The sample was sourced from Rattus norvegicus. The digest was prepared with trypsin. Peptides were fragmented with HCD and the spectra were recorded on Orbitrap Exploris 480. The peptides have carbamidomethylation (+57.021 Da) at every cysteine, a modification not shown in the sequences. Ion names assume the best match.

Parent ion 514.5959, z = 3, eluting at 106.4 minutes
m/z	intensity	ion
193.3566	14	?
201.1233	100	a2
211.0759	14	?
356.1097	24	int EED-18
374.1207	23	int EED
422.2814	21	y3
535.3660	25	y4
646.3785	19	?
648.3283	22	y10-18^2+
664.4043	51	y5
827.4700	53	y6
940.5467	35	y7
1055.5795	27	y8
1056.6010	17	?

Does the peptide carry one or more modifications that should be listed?
None.

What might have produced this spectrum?
1) DLEEDLYELFKK 99%

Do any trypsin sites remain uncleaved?
1 found, after K11.

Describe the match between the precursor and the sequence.
Using the theoretical m/z of 514.5960, one obtains an error of -0.1 ppm.

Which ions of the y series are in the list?
y3, y4, y5, y6, y7 and y8.